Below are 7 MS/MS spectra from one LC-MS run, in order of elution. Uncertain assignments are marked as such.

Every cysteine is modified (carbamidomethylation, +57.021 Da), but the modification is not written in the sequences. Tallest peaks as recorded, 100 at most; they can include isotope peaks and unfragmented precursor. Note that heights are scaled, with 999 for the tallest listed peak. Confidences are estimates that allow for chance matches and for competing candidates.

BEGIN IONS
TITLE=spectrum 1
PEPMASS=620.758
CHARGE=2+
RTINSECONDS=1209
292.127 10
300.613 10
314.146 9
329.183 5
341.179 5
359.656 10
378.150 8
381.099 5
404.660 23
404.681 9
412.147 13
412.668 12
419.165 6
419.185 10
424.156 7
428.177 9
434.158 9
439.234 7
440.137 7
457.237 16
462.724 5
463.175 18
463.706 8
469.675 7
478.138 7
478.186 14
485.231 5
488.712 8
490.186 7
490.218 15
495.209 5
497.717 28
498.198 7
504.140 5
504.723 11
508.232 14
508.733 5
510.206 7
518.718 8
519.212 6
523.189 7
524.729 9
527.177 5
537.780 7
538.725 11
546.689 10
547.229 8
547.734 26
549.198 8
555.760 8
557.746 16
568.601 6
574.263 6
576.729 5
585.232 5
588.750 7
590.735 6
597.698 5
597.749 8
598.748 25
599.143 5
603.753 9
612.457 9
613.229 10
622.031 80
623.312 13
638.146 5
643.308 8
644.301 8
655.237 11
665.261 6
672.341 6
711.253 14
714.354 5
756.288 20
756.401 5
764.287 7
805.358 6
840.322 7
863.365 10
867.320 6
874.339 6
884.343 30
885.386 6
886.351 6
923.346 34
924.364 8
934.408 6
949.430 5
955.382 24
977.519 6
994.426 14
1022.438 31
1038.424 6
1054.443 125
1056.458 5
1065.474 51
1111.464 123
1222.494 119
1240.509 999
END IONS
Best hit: unknown

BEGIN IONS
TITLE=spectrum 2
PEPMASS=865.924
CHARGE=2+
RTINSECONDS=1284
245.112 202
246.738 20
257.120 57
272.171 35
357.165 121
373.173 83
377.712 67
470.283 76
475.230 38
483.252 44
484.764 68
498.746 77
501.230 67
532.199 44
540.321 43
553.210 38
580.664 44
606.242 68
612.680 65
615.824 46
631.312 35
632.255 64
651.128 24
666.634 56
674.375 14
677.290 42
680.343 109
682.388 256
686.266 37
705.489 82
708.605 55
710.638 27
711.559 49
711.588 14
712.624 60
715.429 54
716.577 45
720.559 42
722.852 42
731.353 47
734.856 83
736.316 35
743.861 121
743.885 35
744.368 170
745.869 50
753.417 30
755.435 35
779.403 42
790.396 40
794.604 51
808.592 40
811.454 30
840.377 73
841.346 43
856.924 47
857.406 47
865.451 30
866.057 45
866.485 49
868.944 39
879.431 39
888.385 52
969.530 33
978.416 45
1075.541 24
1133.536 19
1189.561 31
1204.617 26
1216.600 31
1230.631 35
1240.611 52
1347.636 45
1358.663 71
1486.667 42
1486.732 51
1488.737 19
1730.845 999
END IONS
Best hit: unassigned

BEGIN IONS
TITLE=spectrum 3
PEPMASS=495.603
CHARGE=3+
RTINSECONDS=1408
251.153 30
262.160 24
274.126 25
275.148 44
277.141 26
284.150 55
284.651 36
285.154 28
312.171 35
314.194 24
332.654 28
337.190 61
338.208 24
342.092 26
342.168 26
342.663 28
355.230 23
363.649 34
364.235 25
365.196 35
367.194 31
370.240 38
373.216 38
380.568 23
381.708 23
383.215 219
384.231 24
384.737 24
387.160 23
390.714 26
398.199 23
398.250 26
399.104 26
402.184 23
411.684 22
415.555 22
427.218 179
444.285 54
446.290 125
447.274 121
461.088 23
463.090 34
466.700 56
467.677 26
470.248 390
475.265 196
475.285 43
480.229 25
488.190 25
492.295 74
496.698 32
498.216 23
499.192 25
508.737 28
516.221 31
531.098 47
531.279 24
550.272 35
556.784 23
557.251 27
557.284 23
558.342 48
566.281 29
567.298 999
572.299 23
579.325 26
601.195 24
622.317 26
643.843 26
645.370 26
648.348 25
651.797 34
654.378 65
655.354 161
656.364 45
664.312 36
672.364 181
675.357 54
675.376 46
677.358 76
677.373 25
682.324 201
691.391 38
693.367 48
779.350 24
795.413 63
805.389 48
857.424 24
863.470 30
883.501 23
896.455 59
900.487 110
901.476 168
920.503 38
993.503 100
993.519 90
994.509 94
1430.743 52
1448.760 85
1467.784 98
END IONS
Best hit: unassigned

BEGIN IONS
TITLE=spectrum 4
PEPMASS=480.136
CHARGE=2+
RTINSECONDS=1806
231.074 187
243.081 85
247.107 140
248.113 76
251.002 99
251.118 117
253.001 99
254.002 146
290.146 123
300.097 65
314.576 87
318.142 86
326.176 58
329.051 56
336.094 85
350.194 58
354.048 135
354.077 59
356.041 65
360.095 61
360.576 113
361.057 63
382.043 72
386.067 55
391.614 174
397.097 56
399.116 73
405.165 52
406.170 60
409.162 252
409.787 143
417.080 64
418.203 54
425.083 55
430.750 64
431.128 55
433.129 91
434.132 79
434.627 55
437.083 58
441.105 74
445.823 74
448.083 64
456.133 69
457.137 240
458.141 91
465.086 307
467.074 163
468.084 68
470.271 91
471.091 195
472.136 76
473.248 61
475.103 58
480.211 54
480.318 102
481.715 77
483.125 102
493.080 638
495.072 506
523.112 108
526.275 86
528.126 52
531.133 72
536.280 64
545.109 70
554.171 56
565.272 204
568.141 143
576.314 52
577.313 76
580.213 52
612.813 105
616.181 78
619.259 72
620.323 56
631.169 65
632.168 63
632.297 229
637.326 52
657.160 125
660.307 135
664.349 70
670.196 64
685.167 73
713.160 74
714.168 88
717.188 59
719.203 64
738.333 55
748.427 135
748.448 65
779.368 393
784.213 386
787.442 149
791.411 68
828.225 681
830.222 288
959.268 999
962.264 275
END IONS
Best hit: unidentified

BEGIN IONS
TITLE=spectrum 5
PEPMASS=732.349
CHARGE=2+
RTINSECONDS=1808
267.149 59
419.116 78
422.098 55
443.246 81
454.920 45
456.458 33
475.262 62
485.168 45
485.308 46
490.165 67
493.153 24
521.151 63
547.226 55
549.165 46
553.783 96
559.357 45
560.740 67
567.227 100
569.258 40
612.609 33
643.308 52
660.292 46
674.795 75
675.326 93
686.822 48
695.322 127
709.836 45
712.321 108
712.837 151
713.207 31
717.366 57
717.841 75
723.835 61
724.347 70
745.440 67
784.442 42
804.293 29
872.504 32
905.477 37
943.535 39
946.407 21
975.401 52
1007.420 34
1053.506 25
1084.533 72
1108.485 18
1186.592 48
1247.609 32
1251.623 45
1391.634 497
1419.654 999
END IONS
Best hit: none found

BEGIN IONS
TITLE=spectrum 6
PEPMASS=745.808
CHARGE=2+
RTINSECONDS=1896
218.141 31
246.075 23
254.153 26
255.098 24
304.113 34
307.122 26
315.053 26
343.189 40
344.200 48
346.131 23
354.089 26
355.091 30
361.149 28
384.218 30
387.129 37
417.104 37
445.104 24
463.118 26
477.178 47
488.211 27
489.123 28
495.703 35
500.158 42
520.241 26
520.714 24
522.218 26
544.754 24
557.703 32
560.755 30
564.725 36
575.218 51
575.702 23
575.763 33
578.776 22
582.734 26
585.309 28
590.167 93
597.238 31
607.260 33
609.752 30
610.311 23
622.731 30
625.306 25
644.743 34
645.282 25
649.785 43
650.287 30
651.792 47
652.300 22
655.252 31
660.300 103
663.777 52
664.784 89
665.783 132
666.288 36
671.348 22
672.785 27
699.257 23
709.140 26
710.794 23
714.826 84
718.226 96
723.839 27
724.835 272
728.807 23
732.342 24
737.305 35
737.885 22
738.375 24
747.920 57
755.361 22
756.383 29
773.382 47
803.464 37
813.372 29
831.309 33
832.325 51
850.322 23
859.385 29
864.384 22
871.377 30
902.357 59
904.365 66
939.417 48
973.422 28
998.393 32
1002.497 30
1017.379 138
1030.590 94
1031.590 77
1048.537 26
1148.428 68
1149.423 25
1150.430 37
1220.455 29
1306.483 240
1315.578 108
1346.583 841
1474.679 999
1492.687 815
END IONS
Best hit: no reliable match

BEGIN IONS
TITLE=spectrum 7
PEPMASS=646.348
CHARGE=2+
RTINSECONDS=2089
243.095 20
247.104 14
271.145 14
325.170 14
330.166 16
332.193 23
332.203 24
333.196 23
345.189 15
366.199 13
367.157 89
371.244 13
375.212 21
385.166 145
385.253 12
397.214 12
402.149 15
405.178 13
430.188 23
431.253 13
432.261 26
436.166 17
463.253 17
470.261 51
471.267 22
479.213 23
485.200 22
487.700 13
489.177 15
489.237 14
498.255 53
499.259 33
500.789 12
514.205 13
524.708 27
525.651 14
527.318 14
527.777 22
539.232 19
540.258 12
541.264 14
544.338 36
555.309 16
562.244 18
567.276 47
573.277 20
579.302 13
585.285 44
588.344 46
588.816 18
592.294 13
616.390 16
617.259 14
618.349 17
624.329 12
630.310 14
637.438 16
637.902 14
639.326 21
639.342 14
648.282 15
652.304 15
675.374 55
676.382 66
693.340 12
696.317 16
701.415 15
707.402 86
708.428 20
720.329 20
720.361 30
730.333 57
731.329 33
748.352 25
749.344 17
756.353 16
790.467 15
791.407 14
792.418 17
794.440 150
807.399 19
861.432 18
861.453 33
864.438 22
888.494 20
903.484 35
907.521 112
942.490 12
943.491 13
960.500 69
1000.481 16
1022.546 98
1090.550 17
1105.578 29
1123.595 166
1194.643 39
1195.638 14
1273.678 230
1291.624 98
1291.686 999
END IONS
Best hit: no reliable match

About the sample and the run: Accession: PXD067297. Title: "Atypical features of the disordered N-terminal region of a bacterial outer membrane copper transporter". Species sampled: Caulobacter vibrioides NA1000. Conditions of this sample: strain: NA1000; medium: PYE. The proteins had been digested by trypsin. Mass spectrometer used: timsTOF Pro.